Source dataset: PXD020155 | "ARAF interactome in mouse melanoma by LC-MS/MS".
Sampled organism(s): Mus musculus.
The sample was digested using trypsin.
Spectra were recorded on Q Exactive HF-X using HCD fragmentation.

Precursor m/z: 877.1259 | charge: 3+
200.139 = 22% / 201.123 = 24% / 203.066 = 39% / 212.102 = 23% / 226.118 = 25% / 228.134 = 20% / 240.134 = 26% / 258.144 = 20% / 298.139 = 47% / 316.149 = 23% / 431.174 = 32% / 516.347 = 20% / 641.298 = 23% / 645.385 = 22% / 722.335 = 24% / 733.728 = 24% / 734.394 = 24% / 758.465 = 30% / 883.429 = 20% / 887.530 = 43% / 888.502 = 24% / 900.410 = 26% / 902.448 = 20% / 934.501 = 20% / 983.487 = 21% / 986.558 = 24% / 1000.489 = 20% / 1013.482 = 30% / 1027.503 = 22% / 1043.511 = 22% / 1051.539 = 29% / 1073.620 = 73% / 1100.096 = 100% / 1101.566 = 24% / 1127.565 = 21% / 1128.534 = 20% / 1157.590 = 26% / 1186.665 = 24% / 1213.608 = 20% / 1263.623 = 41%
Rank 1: DSLDPSFTHAMQLLSVEIEKIQK (fairly high, 90%)
Molecular formula: C116H189N29O38S
Monoisotopic mass: 2628.3469 Da
Share of listed intensity explained: 50%
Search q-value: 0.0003
Source protein: KH domain-containing, RNA-binding, signal transduction-associated protein 1 (Khdrbs1, Q60749)
Observed mass: 2628.356 Da
Stretches of unproven order: D1-S2, P5-F7, T8-L13, S15-V16, K20-K23
Labelled peaks: internal SL = 201.123, b2 = 203.066, y2-NH3 = 258.144, b3-H2O = 298.139, b3 = 316.149, b4 = 431.174, y4 = 516.347, internal PSFTHA = 641.298, y5 = 645.385, b13^2 = 722.335, y6 = 758.465, y7 = 887.530, y16^2 = 934.501, y9 = 1073.620, y19^2 = 1100.096, y20^2 = 1157.590